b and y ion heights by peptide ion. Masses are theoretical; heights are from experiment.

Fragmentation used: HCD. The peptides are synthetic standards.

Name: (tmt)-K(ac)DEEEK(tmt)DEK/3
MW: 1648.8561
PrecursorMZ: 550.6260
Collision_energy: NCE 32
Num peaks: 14
147.113 9 y1
276.155 20 y2
374.724 4 y4++
391.182 3 y3
439.245 4 y5++
503.766 5 y6++
515.303 14 b2
568.288 13 y7++
630.348 13 b6++
644.345 8 b3
687.861 100 b7++
752.383 37 b8++
773.388 6 b4
902.430 3 b5

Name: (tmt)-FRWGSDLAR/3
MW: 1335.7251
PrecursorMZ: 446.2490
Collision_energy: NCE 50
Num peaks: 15
175.119 100 y1
246.156 18 y2
267.173 8 b2++
359.240 41 y3
377.239 22 b1
388.724 1 b4++
432.240 4 b5++
474.267 8 y4
480.754 1 y8++
489.753 12 b6++
533.340 2 b2
561.299 6 y5
618.321 14 y6
804.400 6 y7
978.500 1 b6

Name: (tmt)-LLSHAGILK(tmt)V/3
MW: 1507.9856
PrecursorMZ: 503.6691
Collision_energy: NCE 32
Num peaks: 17
340.718 79 b4++
343.254 3 b1
376.237 35 b5++
404.748 100 b6++
456.338 8 b2
461.290 28 b7++
475.344 40 y2
483.819 3 y7++
517.832 8 b8++
543.370 39 b3
588.428 50 y3
680.429 8 b4
701.512 9 y4
751.466 1 b5
758.534 37 y5
808.488 3 b6
829.571 15 y6

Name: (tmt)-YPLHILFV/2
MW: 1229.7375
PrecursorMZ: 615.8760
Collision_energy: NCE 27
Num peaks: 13
265.155 8 y2
370.718 86 b4++
378.239 3 y3
393.234 2 b1
427.260 100 b5++
483.802 92 b6++
491.323 1 y4
557.337 40 b7++
603.370 10 b3
628.382 1 y5
740.429 13 b4
853.513 8 b5
966.597 2 b6